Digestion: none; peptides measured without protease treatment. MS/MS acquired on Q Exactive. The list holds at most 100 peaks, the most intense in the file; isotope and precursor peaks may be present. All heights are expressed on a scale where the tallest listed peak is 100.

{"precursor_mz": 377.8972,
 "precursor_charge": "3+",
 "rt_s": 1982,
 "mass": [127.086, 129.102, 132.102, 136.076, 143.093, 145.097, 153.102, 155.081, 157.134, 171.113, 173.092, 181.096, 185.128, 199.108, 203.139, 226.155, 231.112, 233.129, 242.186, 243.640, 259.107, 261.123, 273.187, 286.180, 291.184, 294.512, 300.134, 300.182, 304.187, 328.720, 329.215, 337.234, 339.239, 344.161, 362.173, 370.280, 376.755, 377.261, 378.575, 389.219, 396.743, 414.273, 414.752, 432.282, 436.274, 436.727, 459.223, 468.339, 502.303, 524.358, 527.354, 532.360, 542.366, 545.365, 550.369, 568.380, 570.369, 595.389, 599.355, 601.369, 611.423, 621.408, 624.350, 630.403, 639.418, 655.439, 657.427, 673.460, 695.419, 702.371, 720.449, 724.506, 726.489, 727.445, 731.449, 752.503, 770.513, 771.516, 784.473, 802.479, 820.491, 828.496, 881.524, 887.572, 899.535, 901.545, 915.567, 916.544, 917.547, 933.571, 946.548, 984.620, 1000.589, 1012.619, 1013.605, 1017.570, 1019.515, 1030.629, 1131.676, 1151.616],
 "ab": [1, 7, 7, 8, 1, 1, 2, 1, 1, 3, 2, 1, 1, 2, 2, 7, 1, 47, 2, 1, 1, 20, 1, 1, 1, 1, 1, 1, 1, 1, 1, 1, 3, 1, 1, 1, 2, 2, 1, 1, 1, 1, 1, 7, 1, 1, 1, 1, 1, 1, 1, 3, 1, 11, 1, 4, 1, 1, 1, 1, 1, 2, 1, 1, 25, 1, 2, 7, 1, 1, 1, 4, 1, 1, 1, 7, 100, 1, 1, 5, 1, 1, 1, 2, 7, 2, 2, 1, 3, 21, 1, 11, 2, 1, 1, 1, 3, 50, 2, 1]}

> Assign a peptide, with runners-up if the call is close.
TPYPKLKTAL [99%]

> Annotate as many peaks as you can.
132.102 y1 | 136.076 imm. Y | 145.097 int. TA-CO | 155.081 int. TA-H2O | 171.113 a2 | 173.092 int. TA | 181.096 b2-H2O | 185.128 y2-H2O | 199.108 b2 | 203.139 y2 | 226.155 int. PK | 233.129 int. PY-CO | 242.186 int. KL | 261.123 int. PY | 273.187 y5²⁺ | 304.187 y3 | 328.720 y6-NH3²⁺ | 337.234 y6²⁺ | 339.239 int. PKL | 344.161 b3-H2O | 362.173 b3 | 370.280 int. KLK | 389.219 int. YPK | 414.273 y4-H2O | 414.752 b7²⁺ | 432.282 y4 | 459.223 b4 | 502.303 int. YPKL | 527.354 y5-H2O | 545.365 y5 | 568.380 int. PKLKT | 599.355 int. PYPKL | 639.418 int. PKLKTA | 673.460 y6 | 727.445 int. PYPKLK | 752.503 y7-H2O | 770.513 y7 | 771.516 y7 iso1 | 828.496 b7 | 915.567 y8-H2O | 916.544 y8-NH3 | 933.571 y8 | 1000.589 b9 | 1012.619 y9-H2O | 1013.605 y9-NH3 | 1030.629 y9 | 1131.676 prec